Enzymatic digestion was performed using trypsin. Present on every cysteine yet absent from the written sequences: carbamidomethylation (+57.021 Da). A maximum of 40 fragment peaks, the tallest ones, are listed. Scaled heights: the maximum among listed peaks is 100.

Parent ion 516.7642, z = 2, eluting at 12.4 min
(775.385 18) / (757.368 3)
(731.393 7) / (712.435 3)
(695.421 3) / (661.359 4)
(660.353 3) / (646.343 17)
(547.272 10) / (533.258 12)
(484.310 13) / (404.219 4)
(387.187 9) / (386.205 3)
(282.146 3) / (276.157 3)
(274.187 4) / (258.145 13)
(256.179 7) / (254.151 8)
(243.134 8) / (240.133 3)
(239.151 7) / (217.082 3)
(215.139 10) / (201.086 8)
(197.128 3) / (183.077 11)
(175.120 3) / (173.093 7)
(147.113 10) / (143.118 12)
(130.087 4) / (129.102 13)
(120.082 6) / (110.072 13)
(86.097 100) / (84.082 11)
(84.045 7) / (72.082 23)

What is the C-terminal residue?
K = lysine.

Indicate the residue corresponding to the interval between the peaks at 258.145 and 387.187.
The separation is 129.042, consistent with glutamate (E) at residue mass 129.043.

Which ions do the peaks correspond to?
84.05 [imm(E-H2O)], 84.08 [imm(K-NH3)], 86.10 [imm(L/I)], 129.10 [y1-H2O], 130.09 [y1-NH3], 147.11 [y1], 215.14 [internal IE-CO], 240.13 [b3-H2O], 243.13 [internal IE], 258.15 [b3], 276.16 [y2], 386.21 [y3-H2O], 387.19 [b4], 404.22 [y3], 533.26 [y4], 646.34 [y5], 757.37 [b7], 775.39 [y6]

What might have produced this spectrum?
SGIELEQEK
Confidence: very high

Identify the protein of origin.
DUF874 family protein (AM496_05015, A0ABD4B5H6, Helicobacter pylori), residues 139 to 147 (other genes whose proteins hold it: 17).

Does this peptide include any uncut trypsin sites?
Zero missed sites.